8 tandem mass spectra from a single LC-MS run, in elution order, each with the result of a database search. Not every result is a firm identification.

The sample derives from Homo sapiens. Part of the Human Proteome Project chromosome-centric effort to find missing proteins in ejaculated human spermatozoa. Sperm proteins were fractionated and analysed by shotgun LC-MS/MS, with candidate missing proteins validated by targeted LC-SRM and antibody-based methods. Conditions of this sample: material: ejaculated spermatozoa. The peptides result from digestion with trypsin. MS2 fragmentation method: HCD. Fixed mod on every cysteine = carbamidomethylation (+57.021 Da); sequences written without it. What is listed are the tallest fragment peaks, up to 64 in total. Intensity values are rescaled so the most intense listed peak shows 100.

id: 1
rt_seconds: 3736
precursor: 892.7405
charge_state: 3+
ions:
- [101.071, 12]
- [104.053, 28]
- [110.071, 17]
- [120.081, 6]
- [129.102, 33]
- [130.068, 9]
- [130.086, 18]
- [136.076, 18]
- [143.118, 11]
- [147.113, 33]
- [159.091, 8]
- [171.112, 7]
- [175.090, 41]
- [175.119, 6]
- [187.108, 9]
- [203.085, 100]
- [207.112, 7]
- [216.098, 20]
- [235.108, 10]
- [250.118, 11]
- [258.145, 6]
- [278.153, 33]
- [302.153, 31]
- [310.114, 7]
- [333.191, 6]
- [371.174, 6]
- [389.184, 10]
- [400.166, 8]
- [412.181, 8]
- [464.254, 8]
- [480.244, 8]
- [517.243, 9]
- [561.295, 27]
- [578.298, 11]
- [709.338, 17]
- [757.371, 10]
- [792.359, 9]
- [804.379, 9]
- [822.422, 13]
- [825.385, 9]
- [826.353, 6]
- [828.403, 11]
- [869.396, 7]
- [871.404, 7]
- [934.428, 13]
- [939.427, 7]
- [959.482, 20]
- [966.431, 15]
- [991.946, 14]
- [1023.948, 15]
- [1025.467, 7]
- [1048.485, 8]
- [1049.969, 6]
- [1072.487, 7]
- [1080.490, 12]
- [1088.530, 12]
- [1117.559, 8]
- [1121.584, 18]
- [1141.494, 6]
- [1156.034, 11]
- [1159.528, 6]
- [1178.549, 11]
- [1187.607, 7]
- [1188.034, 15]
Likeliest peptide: MAVSQIDGHMSGQM[+15.9949]VEHLMNSVMK - low, 60% / MAVSQIDGHM[+15.9949]SGQMVEHLMNSVMK - low, 40%
Too few site-determining ions to place the modification firmly.
Protein: A-kinase anchor protein 3 (AKAP3, O75969)
Protein positions: 656-679
Taxon: Homo sapiens
Annotated peaks under the best match:
Imm-Q: 101.07
Imm-M: 104.05
Imm-H: 110.07
y1-H2O+: 129.10
y1-NH3+: 130.09
internal AV-CO: 143.12
y1+: 147.11
internal AV: 171.11
a2+: 175.09
internal VS: 187.11
b2+: 203.09
internal SQ: 216.10
internal AVS: 258.15
y2+: 278.15
b3+: 302.15
internal DGH: 310.11
b4-H2O+: 371.17
b4+: 389.18
y4+: 464.25
y8++: 480.24
b5+: 517.24
y5+: 578.30
y6+: 709.34
y21+++: 792.36
y7+: 822.42
y22+++: 825.39
y15++: 869.40
precursor-CH4SO+++: 871.40
y17-CH4SO++: 934.43
b9+: 939.43
y8+: 959.48
y17++: 966.43
y18-CH4SO++: 991.95
y18++: 1023.95
y19-CH4SO++: 1048.49
b19++: 1049.97
y19++: 1080.49
y9+: 1088.53
b21-H2O++: 1141.49
y21-CH4SO++: 1156.03
y21++: 1188.03

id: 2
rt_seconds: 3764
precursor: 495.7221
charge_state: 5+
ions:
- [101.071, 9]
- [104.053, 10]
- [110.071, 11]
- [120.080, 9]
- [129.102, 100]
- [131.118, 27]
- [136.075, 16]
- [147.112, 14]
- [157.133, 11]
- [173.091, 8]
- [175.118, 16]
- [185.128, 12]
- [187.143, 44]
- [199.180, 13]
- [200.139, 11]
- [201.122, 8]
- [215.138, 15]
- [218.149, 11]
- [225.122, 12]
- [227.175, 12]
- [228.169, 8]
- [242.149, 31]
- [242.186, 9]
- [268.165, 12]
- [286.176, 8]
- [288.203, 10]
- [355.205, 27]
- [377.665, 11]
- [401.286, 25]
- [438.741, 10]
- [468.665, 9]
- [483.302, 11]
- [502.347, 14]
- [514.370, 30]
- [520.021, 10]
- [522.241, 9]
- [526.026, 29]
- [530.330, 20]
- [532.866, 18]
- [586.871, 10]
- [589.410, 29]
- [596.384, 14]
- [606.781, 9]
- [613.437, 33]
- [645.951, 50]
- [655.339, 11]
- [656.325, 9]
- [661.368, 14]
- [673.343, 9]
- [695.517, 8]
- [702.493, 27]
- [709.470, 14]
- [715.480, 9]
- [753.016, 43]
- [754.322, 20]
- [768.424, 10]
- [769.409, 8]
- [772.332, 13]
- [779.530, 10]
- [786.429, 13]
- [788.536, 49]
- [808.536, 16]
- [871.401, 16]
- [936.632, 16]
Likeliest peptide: IQVKDTTIATILLKKVLLKHAK - very high, 99%
Protein: A-kinase anchor protein 3 (AKAP3, O75969)
Protein positions: 306-327
Taxon: Homo sapiens
Annotated peaks:
Imm-Q: 101.07
Imm-H: 110.07
y1-H2O+: 129.10
y1+: 147.11
internal IA-CO: 157.13
internal AT: 173.09
internal IA: 185.13
internal TI-CO: 187.14
internal IL-CO: 199.18
y2-H2O+: 200.14
y2-NH3+: 201.12
internal TI: 215.14
y2+: 218.15
b2-NH3+: 225.12
internal IL: 227.18
internal VK: 228.17
b2+: 242.15
internal LK: 242.19
internal TIA-H2O: 268.17
internal TIA: 286.18
y3+: 355.21
y12+++: 468.67
y4+: 483.30
y13+++: 502.35
y14+++: 526.03
y9++: 532.87
y10++: 589.41
y5+: 596.38
y11++: 645.95
y12++: 702.49
y6+: 709.47
y13++: 753.02
b7-H2O+: 768.42
b7-NH3+: 769.41
y14-H2O++: 779.53
b7+: 786.43
y14++: 788.54
y7+: 808.54
y8+: 936.63

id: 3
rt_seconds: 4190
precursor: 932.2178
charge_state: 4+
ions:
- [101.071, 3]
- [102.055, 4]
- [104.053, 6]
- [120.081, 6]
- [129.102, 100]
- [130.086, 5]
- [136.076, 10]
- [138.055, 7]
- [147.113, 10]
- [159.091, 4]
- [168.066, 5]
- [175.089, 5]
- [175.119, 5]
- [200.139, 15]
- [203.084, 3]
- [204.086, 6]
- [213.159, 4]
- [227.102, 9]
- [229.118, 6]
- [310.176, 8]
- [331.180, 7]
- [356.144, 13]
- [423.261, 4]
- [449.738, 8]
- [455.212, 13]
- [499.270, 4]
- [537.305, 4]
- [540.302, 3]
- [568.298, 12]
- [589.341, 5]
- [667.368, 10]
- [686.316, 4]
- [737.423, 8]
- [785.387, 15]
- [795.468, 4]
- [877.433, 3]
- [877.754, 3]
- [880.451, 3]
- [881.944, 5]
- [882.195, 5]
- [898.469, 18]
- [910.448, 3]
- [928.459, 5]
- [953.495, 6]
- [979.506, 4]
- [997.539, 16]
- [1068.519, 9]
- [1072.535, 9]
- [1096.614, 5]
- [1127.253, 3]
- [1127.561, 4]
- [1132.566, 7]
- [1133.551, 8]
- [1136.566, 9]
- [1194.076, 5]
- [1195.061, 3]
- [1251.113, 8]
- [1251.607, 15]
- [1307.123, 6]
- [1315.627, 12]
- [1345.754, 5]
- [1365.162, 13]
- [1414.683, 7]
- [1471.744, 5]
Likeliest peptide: MAKPEEVLVVENDQGEVVREFMKDTDSINLYK - very high, 99%
Protein: Exportin-1 (XPO1, O14980)
Protein positions: 424-455
Taxon: Homo sapiens
Annotated peaks:
Imm-Q: 101.07
Imm-E: 102.06
Imm-M: 104.05
Imm-F: 120.08
y1-H2O+: 129.10
y1-NH3+: 130.09
Imm-Y: 136.08
y1+: 147.11
a2+: 175.09
internal AK: 200.14
b2+: 203.08
internal VL: 213.16
internal PE: 227.10
internal EV: 229.12
y2+: 310.18
b3+: 331.18
internal PEE: 356.14
y3+: 423.26
b8++: 449.74
internal PEEV: 455.21
b9++: 499.27
y4+: 537.31
b10-NH3++: 540.30
internal PEEVL: 568.30
internal PEEVLV: 667.37
b6+: 686.32
y6+: 737.42
b7+: 785.39
y22+++: 877.43
y14++: 880.45
b8+: 898.47
y23+++: 910.45
y8+: 953.50
y16++: 979.51
b9+: 997.54
y9+: 1068.52
y18++: 1072.54
b10+: 1096.61
y19-H2O++: 1127.56
y29+++: 1132.57
y19++: 1136.57
y20++: 1194.08
y21++: 1251.11
y21++ iso1: 1251.61
y22-NH3++: 1307.12
y22++: 1315.63
y23++: 1365.16
y24++: 1414.68

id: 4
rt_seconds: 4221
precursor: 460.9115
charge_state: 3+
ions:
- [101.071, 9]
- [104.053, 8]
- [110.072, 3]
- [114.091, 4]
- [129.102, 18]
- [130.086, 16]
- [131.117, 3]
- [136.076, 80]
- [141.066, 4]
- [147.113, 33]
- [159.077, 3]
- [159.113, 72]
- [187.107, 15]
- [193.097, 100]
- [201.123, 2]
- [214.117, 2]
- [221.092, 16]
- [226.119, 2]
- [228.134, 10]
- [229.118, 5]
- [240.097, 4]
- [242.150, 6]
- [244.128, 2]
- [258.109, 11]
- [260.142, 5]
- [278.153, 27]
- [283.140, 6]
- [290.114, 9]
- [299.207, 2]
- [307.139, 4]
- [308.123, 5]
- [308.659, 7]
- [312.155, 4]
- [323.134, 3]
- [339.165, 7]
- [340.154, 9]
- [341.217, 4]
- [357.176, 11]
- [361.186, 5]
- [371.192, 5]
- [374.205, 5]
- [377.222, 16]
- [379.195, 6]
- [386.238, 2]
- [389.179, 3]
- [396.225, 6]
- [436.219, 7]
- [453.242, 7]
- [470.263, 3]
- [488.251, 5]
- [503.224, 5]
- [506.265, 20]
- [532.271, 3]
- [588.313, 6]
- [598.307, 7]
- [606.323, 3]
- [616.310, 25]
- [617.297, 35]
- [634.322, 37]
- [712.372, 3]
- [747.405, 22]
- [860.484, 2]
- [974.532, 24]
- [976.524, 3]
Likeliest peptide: GYSVGGLLQEVMK - very high, 99%
Protein: A-kinase anchor protein 4 (AKAP4, Q5JQC9)
Protein positions: 815-827
Taxon: Homo sapiens
Annotated peaks:
Imm-Q: 101.07
Imm-M: 104.05
y1-H2O+: 129.10
y1-NH3+: 130.09
Imm-Y: 136.08
y1+: 147.11
internal SV-CO: 159.11
internal SV: 187.11
a2+: 193.10
internal EV-CO: 201.12
internal VGG: 214.12
b2+: 221.09
internal SVG-H2O: 226.12
internal GGL: 228.13
internal EV: 229.12
internal QE-H2O: 240.10
internal LQ: 242.15
internal SVG: 244.13
internal QE: 258.11
y2-H2O+: 260.14
y2+: 278.15
b3-H2O+: 290.11
b3+: 308.12
y5-H2O++: 308.66
internal QEV-H2O: 339.17
internal GGLL: 341.22
internal QEV: 357.18
internal LQE: 371.19
y6++: 374.21
y3+: 377.22
b4-H2O+: 389.18
internal LQEV: 470.26
y4-H2O+: 488.25
b6-H2O+: 503.22
y4+: 506.27
a7+: 606.32
b7-H2O+: 616.31
y5-NH3+: 617.30
b7+: 634.32
b8+: 747.41
y7+: 860.48
y9+: 974.53

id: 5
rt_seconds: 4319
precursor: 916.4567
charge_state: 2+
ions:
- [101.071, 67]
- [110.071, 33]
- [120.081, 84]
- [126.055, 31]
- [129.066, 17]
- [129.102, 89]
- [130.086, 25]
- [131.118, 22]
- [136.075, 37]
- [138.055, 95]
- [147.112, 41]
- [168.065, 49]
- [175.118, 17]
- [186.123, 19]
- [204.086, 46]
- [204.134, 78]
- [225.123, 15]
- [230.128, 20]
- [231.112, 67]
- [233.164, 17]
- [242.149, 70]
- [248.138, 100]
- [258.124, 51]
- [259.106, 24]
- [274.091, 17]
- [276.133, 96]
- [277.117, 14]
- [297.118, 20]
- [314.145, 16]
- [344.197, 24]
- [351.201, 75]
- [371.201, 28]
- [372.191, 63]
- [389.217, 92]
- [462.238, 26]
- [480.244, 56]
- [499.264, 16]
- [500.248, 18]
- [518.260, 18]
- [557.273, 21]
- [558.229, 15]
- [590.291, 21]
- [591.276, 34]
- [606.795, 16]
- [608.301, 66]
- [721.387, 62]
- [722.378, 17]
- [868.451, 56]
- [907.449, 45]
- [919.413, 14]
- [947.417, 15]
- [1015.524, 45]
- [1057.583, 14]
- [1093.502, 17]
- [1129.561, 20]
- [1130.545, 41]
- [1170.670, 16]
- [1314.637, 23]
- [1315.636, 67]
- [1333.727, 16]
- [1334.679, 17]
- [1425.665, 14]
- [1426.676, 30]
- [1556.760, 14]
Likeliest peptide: QFLQGQN[+0.9840]FFLQEFGK - moderate, 65% / QFLQGQ[+0.9840]NFFLQEFGK - very low, 30%
Too few site-determining ions to place the modification firmly.
Protein: Alpha-mannosidase 2C1 (MAN2C1, Q9NTJ4)
Protein positions: 349-363
Taxon: Homo sapiens
Annotated peaks under the best match:
a1+: 101.07
Imm-F: 120.08
y1-H2O+: 129.10
y1-NH3+: 130.09
y1+: 147.11
y2-H2O+: 186.12
y2+: 204.13
internal LQ: 242.15
a2+: 248.14
b2-H2O+: 258.12
b2-NH3+: 259.11
b2+: 276.13
internal EF: 277.12
internal QGQ: 314.15
y3+: 351.20
b3-NH3+: 372.19
b3+: 389.22
y4-H2O+: 462.24
y4+: 480.24
b4-H2O+: 499.26
b4-NH3+: 500.25
internal FLQE: 518.26
b5-NH3+: 557.27
y5-H2O+: 590.29
y5-NH3+: 591.28
y5+: 608.30
y6+: 721.39
y7+: 868.45
precursor-H2O++: 907.45
b8-NH3+: 947.42
y8+: 1015.52
b9-H2O+: 1093.50
y9+: 1130.55
y11+: 1315.64
y12-H2O+: 1425.67
y13+: 1556.76

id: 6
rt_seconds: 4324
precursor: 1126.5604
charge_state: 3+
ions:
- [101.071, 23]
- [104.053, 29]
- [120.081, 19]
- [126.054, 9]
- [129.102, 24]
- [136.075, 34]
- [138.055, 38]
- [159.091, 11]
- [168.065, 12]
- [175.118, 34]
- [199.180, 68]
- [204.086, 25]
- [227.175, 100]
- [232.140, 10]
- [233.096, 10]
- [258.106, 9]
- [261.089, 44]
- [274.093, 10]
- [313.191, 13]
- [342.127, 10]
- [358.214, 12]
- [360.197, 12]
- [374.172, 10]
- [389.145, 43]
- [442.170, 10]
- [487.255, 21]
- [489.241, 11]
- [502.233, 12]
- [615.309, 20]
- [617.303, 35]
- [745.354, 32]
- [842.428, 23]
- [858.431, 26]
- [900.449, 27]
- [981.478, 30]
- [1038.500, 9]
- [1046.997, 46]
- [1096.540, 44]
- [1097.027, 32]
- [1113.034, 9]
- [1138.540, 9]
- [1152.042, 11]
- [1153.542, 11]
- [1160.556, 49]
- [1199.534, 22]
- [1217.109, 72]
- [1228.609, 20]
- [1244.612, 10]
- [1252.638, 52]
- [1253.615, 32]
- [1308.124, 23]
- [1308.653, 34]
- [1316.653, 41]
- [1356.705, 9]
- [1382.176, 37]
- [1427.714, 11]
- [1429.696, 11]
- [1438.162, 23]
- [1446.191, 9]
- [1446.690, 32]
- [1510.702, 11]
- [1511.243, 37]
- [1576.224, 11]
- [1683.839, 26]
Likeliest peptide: LLMEQMQALQVMYDAGQAKQELLQQEQGR - very high, 99%
Protein: Coiled-coil domain-containing protein 136 (CCDC136, Q96JN2)
Protein positions: 680-708
Taxon: Homo sapiens
Annotated peaks:
Imm-Q: 101.07
Imm-M: 104.05
Imm-Y: 136.08
y1+: 175.12
a2+: 199.18
b2+: 227.18
y2+: 232.14
internal ME-CO: 233.10
internal EQ: 258.11
internal ME: 261.09
b3+: 358.21
y3+: 360.20
internal LME: 374.17
internal MEQ: 389.15
b4+: 487.26
y4+: 489.24
internal LMEQ: 502.23
b5+: 615.31
y5+: 617.30
y6+: 745.35
y15++: 842.43
y7+: 858.43
y17++: 981.48
y18-NH3++: 1038.50
y18++: 1047.00
y19++: 1096.54
y20-NH3++: 1152.04
y20++: 1160.56
y21++: 1217.11
y10+: 1228.61
y22++: 1252.64
y23-NH3++: 1308.12
b23-NH3++: 1308.65
y23++: 1316.65
y11+: 1356.71
y24++: 1382.18
y25++: 1446.19
y26++: 1510.70
y27++: 1576.22
y15+: 1683.84

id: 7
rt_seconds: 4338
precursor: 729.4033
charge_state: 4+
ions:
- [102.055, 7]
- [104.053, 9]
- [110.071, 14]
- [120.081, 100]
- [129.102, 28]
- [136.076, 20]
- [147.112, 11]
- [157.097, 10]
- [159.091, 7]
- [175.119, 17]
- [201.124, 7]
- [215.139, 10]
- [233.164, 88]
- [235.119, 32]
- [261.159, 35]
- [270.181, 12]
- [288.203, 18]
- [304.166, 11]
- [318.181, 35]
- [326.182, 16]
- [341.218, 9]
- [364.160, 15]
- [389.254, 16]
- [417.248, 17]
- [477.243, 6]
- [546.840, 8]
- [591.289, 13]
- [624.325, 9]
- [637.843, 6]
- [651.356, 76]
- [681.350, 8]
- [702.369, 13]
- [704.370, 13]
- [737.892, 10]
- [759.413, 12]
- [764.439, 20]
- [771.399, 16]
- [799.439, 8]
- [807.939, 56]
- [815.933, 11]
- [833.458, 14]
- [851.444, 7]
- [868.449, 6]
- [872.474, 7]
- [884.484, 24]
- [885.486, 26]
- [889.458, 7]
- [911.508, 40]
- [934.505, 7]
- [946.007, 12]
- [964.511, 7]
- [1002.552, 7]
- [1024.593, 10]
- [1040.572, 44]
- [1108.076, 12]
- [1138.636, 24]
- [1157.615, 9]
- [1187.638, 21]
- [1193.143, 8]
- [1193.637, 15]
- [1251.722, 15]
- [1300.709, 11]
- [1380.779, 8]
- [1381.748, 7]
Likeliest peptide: IFGVLAVDTLRDPHEINIFLPHEIR - very high, 99%
Protein: EF-hand calcium-binding domain-containing protein 5 (EFCAB5, A4FU69)
Protein positions: 1115-1139
Taxon: Homo sapiens
Annotated peaks:
Imm-E: 102.06
Imm-H: 110.07
Imm-F: 120.08
internal GV-CO: 129.10
internal GV: 157.10
y1+: 175.12
internal TL: 215.14
a2+: 233.16
internal PH: 235.12
b2+: 261.16
internal GVL: 270.18
y2+: 288.20
internal FGV: 304.17
b3+: 318.18
y5++: 326.18
internal INI: 341.22
internal PHE: 364.16
a4+: 389.25
b4+: 417.25
internal PHEI: 477.24
internal PHEIN: 591.29
y5+: 651.36
internal PHEINI: 704.37
y12++: 759.41
y6+: 764.44
y13++: 807.94
b22+++: 833.46
y23+++: 885.49
y7+: 911.51
y24+++: 934.51
b17++: 946.01
b18++: 1002.55
y8+: 1024.59
y18++: 1108.08
y9+: 1138.64
y19++: 1157.62
y20++: 1193.14
y20++ iso1: 1193.64
y10+: 1251.72

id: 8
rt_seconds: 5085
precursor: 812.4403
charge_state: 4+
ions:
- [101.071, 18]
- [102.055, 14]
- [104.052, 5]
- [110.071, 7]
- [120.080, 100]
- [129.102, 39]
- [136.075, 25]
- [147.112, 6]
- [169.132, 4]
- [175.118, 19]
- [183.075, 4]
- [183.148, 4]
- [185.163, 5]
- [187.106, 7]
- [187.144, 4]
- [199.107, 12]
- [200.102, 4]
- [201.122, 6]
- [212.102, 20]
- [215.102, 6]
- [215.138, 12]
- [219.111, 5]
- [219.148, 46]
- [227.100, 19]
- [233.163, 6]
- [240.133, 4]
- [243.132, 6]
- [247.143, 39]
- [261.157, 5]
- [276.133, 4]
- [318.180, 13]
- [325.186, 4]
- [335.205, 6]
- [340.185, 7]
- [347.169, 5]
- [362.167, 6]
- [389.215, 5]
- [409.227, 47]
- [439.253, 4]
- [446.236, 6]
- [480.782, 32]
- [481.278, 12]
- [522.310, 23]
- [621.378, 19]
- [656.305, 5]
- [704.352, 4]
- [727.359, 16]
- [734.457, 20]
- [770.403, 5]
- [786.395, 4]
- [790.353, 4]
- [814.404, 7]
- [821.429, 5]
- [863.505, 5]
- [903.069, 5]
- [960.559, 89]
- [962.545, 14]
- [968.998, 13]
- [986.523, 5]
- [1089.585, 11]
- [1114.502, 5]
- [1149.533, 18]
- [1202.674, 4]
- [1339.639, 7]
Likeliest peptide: VFAQPNLAEMIQKGEQLFLEPELVIPHR - high, 90%
Protein: Sphingomyelin phosphodiesterase 4 (SMPD4, Q9NXE4)
Protein positions: 511-538
Taxon: Homo sapiens
Annotated peaks:
Imm-Q: 101.07
Imm-E: 102.06
Imm-M: 104.05
Imm-H: 110.07
Imm-F: 120.08
y1+: 175.12
internal EP-CO: 199.11
internal AQ: 200.10
internal PN: 212.10
internal LE-CO: 215.14
internal FA: 219.11
a2+: 219.15
internal EP: 227.10
internal LF-CO: 233.16
internal LE: 243.13
b2+: 247.14
internal LF: 261.16
b3+: 318.18
internal PNL: 325.19
internal LEP: 340.19
internal FAQ: 347.17
internal QLF: 389.22
y3+: 409.23
internal PELV: 439.25
b4+: 446.24
y8++: 480.78
y4+: 522.31
y5+: 621.38
internal PNLAEM: 656.31
y6+: 734.46
y7+: 863.51
y8+: 960.56
y9+: 1089.59
y10+: 1202.67